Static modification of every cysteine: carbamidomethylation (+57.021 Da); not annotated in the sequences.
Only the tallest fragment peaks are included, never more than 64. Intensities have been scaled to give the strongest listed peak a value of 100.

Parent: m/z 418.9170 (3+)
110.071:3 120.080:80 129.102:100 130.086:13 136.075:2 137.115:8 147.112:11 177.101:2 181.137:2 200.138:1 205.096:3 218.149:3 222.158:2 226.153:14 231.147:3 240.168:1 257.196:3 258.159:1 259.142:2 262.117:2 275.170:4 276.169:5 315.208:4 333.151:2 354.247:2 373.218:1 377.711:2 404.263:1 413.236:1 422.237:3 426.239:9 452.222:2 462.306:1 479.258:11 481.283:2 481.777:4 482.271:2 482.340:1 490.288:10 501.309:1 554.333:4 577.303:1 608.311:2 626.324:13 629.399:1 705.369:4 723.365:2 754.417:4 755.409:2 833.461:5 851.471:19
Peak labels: 147.112 [y1 +K], 218.149 [y2 +A], 275.170 [y3 +G], 422.237 [y4 +F], 479.258 [y5 +G], 626.324 [y6 +F], 754.417 [y7 +K], 377.711 [y7²⁺], 851.471 [y8 +P], 426.239 [y8²⁺], 490.288 [y9²⁺ +K], 554.333 [y10²⁺ +K], 276.169 [b2 +FK], 404.263 [b3 +K], 501.309 [b4 +P], 315.208 [b5²⁺ +K], 129.102 [y1-H2O], 130.086 [y1-NH3], 200.138 [y2-H2O], 258.159 [b2-H2O], 259.142 [b2-NH3], 481.777 [b8-H2O²⁺], 482.271 [b8-NH3²⁺], 413.236 [precursor-NH3³⁺], 177.101 [int(FG-CO)], 205.096 [int(FG)], 226.153 [int(KP)], 257.196 [int(KK)], 262.117 [int(GFG)], 333.151 [int(GFGA)], 354.247 [int(KKP)], 373.218 [int(PKF)], 482.340 [int(KKPK)], 120.080 [imm. F]
Candidates, best first:
- FKKPKFGFGAK	99%
PTMs: none
Elemental formula: C63H95N15O12
Theoretical neutral mass: 1253.7285 Da
Mass error: +0.6 ppm
Share of listed intensity explained: 89%
Organism: Homo sapiens

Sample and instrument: The sample was sourced from Homo sapiens. Sample conditions: material: primary proximal tubular epithelial cells; method: SILAC spike-in (heavy reference), Q Exactive. The method of fragmentation was HCD.